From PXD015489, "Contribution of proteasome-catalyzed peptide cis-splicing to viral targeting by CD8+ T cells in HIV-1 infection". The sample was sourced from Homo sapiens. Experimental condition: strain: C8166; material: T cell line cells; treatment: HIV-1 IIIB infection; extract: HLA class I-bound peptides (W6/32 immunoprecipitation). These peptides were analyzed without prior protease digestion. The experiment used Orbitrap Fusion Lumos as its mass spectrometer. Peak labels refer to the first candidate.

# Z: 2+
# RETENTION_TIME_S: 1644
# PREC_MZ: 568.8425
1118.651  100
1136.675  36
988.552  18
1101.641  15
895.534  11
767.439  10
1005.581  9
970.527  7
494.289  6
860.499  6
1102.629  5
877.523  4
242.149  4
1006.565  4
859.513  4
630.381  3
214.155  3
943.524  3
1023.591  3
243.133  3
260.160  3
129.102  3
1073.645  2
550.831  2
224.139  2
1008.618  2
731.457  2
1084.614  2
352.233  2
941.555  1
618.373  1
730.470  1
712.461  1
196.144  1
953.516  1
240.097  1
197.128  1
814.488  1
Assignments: [(260.160, "y2 +QL"), (630.381, "y5 +KLE"), (767.439, "y6 +H"), (895.534, "y7 +K"), (1008.618, "y8 +L"), (242.149, "b2 +QL"), (877.523, "b7"), (1005.581, "b8 +Q"), (243.133, "y2-NH3"), (224.139, "b2-H2O"), (352.233, "b3-H2O"), (618.373, "b5-NH3"), (730.470, "b6-H2O"), (731.457, "b6-NH3"), (859.513, "b7-H2O"), (860.499, "b7-NH3"), (988.552, "b8-NH3"), (494.289, "b8-H2O(2+)"), (214.155, "a2"), (1136.675, "precursor")]
Proposed peptide: QLKHKLEQL
ID confidence: 0.99
Lower-ranked matches: none close
Elemental formula: C51H89N15O14; Precursor mass error: -0.8 ppm; Bonds covered: 6 of 8; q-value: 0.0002; Protein match: Myc proto-oncogene protein (MYC, P01106); Location: 441-449; Stretches of unproven order: K5-E7